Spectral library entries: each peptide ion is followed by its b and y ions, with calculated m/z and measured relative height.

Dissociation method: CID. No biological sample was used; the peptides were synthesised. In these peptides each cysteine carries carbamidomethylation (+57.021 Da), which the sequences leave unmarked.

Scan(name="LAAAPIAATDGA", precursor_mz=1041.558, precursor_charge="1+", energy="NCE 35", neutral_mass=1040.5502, peakList=[(327.203, 10, "b(4)"), (424.255, 70, "b(5)"), (434.188, 20, "y(5)"), (505.225, 50, "y(6)"), (537.340, 150, "b(6)"), (608.377, 270, "b(7)"), (679.414, 320, "b(8)"), (715.362, 809, "y(8)"), (780.461, 230, "b(9)"), (786.399, 270, "y(9)"), (857.436, 120, "y(10)"), (895.488, 569, "b(10)"), (928.473, 10, "y(11)"), (952.510, 999, "b(11)")])

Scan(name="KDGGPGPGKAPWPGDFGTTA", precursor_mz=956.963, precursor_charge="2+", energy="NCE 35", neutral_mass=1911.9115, peakList=[(358.172, 30, "b(4)"), (455.225, 30, "b(5)"), (481.756, 30, "b(11)++"), (496.240, 130, "y(5)"), (512.246, 70, "b(6)"), (574.796, 50, "b(12)++"), (609.299, 60, "b(7)"), (611.267, 100, "y(6)"), (623.322, 90, "b(13)++"), (624.306, 60, "y(12)++"), (651.833, 40, "b(14)++"), (652.817, 60, "y(13)++"), (666.321, 90, "b(8)"), (668.289, 60, "y(7)"), (701.344, 100, "y(14)++"), (709.347, 430, "b(15)++"), (729.854, 110, "y(15)++"), (765.341, 999, "y(8)"), (778.381, 150, "y(16)++"), (782.881, 220, "b(16)++"), (794.416, 270, "b(9)"), (806.891, 100, "y(17)++"), (811.392, 170, "b(17)++"), (835.402, 629, "y(18)++"), (861.915, 290, "b(18)++"), (865.453, 310, "b(10)"), (892.916, 320, "y(19)++"), (912.439, 849, "b(19)++"), (1048.473, 320, "y(10)"), (1119.510, 160, "y(11)"), (1148.585, 919, "b(12)"), (1247.605, 40, "y(12)"), (1302.659, 50, "b(14)"), (1304.627, 30, "y(13)"), (1401.680, 80, "y(14)"), (1417.686, 310, "b(15)"), (1555.754, 30, "y(16)"), (1564.754, 10, "b(16)"), (1669.797, 60, "y(18)")])

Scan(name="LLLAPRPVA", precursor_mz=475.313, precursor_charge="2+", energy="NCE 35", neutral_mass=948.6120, peakList=[(227.175, 430, "b(2)"), (270.169, 50, "y(5)++"), (286.176, 10, "y(3)"), (340.259, 250, "b(3)"), (362.229, 110, "y(7)++"), (411.297, 509, "b(4)"), (418.771, 20, "y(8)++"), (430.789, 80, "b(8)++"), (442.277, 10, "y(4)"), (539.330, 999, "y(5)"), (610.367, 360, "y(6)"), (664.450, 20, "b(6)"), (723.451, 899, "y(7)"), (836.535, 10, "y(8)")])

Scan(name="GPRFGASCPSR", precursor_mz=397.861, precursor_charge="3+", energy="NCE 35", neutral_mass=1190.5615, peakList=[(175.119, 10, "y(1)"), (180.106, 90, "y(3)++"), (260.121, 90, "y(4)++"), (262.151, 40, "y(2)"), (293.658, 70, "b(6)++"), (303.637, 140, "y(5)++"), (311.183, 20, "b(3)"), (337.174, 180, "b(7)++"), (339.155, 20, "y(6)++"), (359.204, 999, "y(3)"), (417.190, 659, "b(8)++"), (515.273, 20, "b(5)"), (519.234, 140, "y(4)"), (586.310, 140, "b(6)"), (606.266, 40, "y(5)"), (673.342, 50, "b(7)"), (833.372, 30, "b(8)")])

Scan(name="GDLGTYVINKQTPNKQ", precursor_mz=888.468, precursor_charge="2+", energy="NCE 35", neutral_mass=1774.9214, peakList=[(275.171, 20, "y(2)"), (389.214, 20, "y(3)"), (444.209, 30, "b(5)"), (486.267, 220, "y(4)"), (585.336, 30, "y(10)++"), (587.315, 140, "y(5)"), (607.272, 50, "b(6)"), (666.867, 70, "y(11)++"), (706.341, 90, "b(7)"), (715.373, 40, "y(6)"), (717.391, 50, "y(12)++"), (745.902, 90, "y(13)++"), (802.444, 999, "y(14)++"), (815.433, 60, "b(15)++"), (819.425, 100, "b(8)"), (843.468, 130, "y(7)"), (933.468, 30, "b(9)"), (957.511, 320, "y(8)"), (1061.563, 40, "b(10)"), (1070.595, 390, "y(9)"), (1169.664, 230, "y(10)"), (1189.621, 150, "b(11)"), (1290.669, 440, "b(12)"), (1332.727, 90, "y(11)"), (1490.796, 10, "y(13)"), (1501.765, 30, "b(14)"), (1629.859, 10, "b(15)")])

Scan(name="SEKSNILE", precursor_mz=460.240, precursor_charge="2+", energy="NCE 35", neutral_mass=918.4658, peakList=[(148.060, 310, "y(1)"), (217.082, 140, "b(2)"), (261.145, 360, "y(2)"), (273.630, 20, "b(5)++"), (330.172, 80, "b(6)++"), (345.177, 50, "b(3)"), (352.203, 50, "y(6)++"), (374.229, 50, "y(3)"), (386.714, 639, "b(7)++"), (416.724, 40, "y(7)++"), (432.209, 110, "b(4)"), (488.271, 20, "y(4)"), (546.252, 50, "b(5)"), (575.304, 40, "y(5)"), (659.336, 799, "b(6)"), (703.398, 330, "y(6)"), (772.420, 999, "b(7)")])

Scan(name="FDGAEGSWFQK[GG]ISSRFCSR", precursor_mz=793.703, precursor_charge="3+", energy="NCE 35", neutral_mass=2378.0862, peakList=[(262.151, 20, "y(2)"), (263.103, 60, "b(2)"), (285.129, 20, "y(4)++"), (320.124, 90, "b(3)"), (363.179, 50, "y(5)++"), (391.161, 50, "b(4)"), (406.695, 30, "y(6)++"), (422.182, 10, "y(3)"), (450.211, 90, "y(7)++"), (506.753, 70, "y(8)++"), (520.204, 80, "b(5)"), (569.250, 50, "y(4)"), (577.225, 80, "b(6)"), (627.822, 140, "y(9)++"), (664.257, 200, "b(7)"), (684.304, 60, "b(11)++"), (691.852, 180, "y(10)++"), (725.351, 70, "y(5)"), (740.846, 70, "b(12)++"), (765.386, 410, "y(11)++"), (784.362, 320, "b(13)++"), (812.383, 50, "y(6)"), (827.878, 30, "b(14)++"), (850.337, 40, "b(8)"), (858.425, 500, "y(12)++"), (899.415, 40, "y(7)"), (901.941, 350, "y(13)++"), (905.929, 20, "b(15)++"), (930.452, 999, "y(14)++"), (979.463, 40, "b(16)++"), (994.973, 509, "y(15)++"), (997.405, 70, "b(9)"), (1012.499, 100, "y(8)"), (1030.492, 90, "y(16)++"), (1059.003, 509, "y(17)++"), (1059.479, 629, "b(17)++"), (1102.995, 70, "b(18)++"), (1116.516, 130, "y(18)++"), (1125.464, 40, "b(10)"), (1254.637, 20, "y(9)"), (1382.696, 20, "y(10)")])

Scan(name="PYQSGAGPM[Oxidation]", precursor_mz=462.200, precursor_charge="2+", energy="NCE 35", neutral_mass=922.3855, peakList=[(166.053, 40, "y(1)"), (263.106, 80, "y(2)"), (320.127, 879, "y(3)"), (389.182, 140, "b(3)"), (391.165, 230, "y(4)"), (448.186, 100, "y(5)"), (476.214, 70, "b(4)"), (533.235, 30, "b(5)"), (535.218, 160, "y(6)"), (604.273, 999, "b(6)"), (661.294, 60, "b(7)"), (758.347, 30, "b(8)")])

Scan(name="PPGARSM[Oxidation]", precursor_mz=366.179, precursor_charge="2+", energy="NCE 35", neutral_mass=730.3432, peakList=[(195.113, 20, "b(2)"), (317.652, 999, "y(6)++"), (323.171, 10, "b(4)"), (480.223, 10, "y(4)"), (537.245, 130, "y(5)"), (634.298, 330, "y(6)")])

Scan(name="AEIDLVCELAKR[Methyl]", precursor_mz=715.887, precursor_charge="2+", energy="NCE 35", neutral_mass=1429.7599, peakList=[(201.087, 10, "b(2)"), (314.171, 50, "b(3)"), (317.230, 60, "y(2)"), (388.267, 110, "y(3)"), (395.716, 40, "y(6)++"), (429.198, 200, "b(4)"), (445.250, 50, "y(7)++"), (501.351, 400, "y(4)"), (542.282, 150, "b(5)"), (559.305, 310, "y(9)++"), (615.847, 809, "y(10)++"), (621.824, 20, "b(11)++"), (630.393, 220, "y(5)"), (641.350, 150, "b(6)"), (680.369, 160, "y(11)++"), (790.424, 999, "y(6)"), (801.381, 30, "b(7)"), (889.492, 589, "y(7)"), (930.424, 50, "b(8)"), (1002.576, 240, "y(8)"), (1043.508, 60, "b(9)"), (1114.545, 70, "b(10)"), (1117.603, 210, "y(9)"), (1230.688, 70, "y(10)"), (1242.640, 40, "b(11)")])

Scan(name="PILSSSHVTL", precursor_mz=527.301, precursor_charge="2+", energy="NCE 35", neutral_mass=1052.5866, peakList=[(211.144, 140, "b(2)"), (233.150, 230, "y(2)"), (324.228, 80, "b(3)"), (332.218, 30, "y(3)"), (361.695, 100, "b(7)++"), (411.260, 280, "b(4)"), (422.232, 40, "y(8)++"), (461.753, 999, "b(9)++"), (469.277, 30, "y(4)"), (498.292, 80, "b(5)"), (556.309, 50, "y(5)"), (643.341, 80, "y(6)"), (722.383, 150, "b(7)"), (730.373, 200, "y(7)"), (821.452, 390, "b(8)"), (843.457, 320, "y(8)"), (922.499, 110, "b(9)")])